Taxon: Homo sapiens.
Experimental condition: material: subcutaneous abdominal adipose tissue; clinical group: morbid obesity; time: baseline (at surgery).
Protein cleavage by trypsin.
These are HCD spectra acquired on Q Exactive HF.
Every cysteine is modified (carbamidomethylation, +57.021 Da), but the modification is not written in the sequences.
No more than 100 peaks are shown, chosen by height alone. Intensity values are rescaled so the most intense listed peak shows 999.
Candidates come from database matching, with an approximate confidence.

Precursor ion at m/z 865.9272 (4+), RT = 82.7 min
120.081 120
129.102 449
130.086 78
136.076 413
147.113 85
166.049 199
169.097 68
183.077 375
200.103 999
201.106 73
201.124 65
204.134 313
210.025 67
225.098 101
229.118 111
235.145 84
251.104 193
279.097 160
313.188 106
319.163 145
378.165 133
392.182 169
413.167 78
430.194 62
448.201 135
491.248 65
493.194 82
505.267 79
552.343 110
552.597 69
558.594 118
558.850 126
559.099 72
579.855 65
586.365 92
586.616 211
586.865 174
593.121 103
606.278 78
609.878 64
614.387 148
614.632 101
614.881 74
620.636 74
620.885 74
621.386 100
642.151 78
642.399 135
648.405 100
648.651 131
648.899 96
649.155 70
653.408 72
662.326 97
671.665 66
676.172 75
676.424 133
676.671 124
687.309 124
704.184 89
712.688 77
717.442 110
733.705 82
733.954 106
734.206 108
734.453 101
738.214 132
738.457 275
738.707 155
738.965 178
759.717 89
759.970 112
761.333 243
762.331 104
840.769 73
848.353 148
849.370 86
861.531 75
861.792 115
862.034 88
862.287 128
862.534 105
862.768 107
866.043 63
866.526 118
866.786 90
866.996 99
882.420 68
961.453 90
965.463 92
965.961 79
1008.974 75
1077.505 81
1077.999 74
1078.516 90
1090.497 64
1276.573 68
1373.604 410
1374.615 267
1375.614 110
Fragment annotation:
147.11,y1 +K
204.13,y2 +G
319.16,y3 +N(+0.98)
448.20,y4 +E
761.33,y7 +PTD
848.35,y8 +S
961.45,y9 +L
1090.50,y10 +E
1276.57,y12 +GE
1373.60,y13 +P
687.31,y13++
965.46,y18++
1008.97,y19++ +S
1077.51,y20++ +H
200.10,b2 +AQ
313.19,b3 +L
129.10,y1-H2O
130.09,y1-NH3
430.19,y4-H2O
183.08,b2-NH3
378.17,internal DYV
392.18,internal LDY
413.17,internal PGEE
491.25,internal LDYV
493.19,internal DYVD
505.27,internal DLYL
136.08,imm. Y
201.11,b2 13C
762.33,y7 13C
965.96,y18++ 13C
1078.00,y20++ 13C
1374.62,y13 13C
1375.61,y13 13C2
Possible identities:
* AQLDYVDLYLIHSPMSLKPGEELSPTDEN(+0.98)GK, 99%
Formula: C153H238N36O53S | Theoretical neutral mass: 3459.6756 Da | Matched intensity: 45% | Cleavages seen: 15 of 30 | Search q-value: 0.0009 | Protein: Aldo-keto reductase family 1 member C3 (AKR1C3, P42330) | Protein positions: 106-136 | Neutral mass: 3459.680 Da | Residues the ladder does not order: A1-Q2, D4-I11, P14-K18, G20-E21, P25-D27